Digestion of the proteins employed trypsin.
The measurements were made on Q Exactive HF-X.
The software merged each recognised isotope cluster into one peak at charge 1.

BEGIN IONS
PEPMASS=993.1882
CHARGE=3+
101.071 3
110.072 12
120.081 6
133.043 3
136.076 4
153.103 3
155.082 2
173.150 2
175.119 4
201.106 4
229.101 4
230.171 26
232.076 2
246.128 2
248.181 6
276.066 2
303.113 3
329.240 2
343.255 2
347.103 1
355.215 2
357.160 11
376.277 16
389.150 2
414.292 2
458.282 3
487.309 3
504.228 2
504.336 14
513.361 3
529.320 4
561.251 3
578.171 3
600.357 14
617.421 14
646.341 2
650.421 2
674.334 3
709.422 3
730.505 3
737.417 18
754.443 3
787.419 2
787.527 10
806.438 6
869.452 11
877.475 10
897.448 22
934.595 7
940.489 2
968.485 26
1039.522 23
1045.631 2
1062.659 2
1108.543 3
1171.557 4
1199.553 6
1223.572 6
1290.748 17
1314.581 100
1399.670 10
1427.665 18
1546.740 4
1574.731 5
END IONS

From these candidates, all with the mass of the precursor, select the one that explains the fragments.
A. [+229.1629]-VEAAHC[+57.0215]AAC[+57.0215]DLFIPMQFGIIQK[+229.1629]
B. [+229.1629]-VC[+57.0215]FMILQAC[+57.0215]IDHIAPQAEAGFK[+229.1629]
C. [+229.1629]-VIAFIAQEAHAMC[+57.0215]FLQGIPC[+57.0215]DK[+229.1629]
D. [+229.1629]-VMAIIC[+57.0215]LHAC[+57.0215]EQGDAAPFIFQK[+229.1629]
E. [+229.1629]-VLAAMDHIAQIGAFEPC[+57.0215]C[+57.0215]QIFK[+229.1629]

Final answer: A, [+229.1629]-VEAAHC[+57.0215]AAC[+57.0215]DLFIPMQFGIIQK[+229.1629].

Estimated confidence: 99%
Fragment matches: Q immonium at 101.071; H immonium at 110.072; F immonium at 120.081; C(cam) immonium at 133.043; int PM-CO at 201.106; int PM at 229.101; whole tag at 230.171; int C[+57.0215]A at 232.076; int C[+57.0215]D at 276.066; int C[+57.0215]AA at 303.113; b1 at 329.240; int AC[+57.0215]D at 347.103; int PMQ at 357.160; y1 at 376.277; int C[+57.0215]DL at 389.150; b2 at 458.282; y2-NH3 at 487.309; int PMQF at 504.228; y2 at 504.336; b3 at 529.320; int PMQFG at 561.251; b4 at 600.357; y3 at 617.421; int PMQFGI at 674.334; a5 at 709.422; y4 at 730.505; b5 at 737.417; y5 at 787.527; a6 at 869.452; b6 at 897.448; y6 at 934.595; a7 at 940.489; b7 at 968.485; b8 at 1039.522; y7-NH3 at 1045.631; y7 at 1062.659; a9 at 1171.557; b9 at 1199.553; y9 at 1290.748; b10 at 1314.581; a11 at 1399.670; b11 at 1427.665; a12 at 1546.740; b12 at 1574.731